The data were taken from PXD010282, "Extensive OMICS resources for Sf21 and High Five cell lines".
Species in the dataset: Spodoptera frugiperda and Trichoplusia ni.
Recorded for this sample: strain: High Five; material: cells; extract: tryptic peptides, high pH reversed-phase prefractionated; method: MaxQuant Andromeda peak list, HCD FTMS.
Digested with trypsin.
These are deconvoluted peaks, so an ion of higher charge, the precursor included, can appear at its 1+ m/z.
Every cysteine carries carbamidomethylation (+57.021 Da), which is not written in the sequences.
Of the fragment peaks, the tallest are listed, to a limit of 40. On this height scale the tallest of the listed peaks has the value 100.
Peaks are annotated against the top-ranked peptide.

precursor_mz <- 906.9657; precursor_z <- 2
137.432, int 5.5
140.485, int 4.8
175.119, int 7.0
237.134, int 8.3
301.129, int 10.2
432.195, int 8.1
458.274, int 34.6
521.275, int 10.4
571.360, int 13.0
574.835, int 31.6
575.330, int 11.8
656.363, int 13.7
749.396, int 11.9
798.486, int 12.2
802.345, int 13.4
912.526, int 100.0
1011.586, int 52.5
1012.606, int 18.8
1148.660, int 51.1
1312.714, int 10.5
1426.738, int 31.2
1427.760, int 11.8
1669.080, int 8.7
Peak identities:
175.119 y1 +R
458.274 y4 +SPV
571.360 y5 +L
798.486 y7 +NL
912.526 y8 +N
1011.586 y9 +V
1148.660 y10 +H
574.835 y10++
656.363 y11++ +Y
1426.738 y12 +N(+0.98)
749.396 y13++ +A
802.345 b7
237.134 internal HV
301.129 internal YH
Candidates, best first: {"LSDAN(+0.98)YHVNNLLSPVR": "95%"}
Modifications: deamidation on N5; Elemental formula: C79H125N23O26; Calculated mass: 1811.9166 Da; Precursor error: +0.1 ppm; Matched intensity: 81%; Bond coverage: 10 of 15; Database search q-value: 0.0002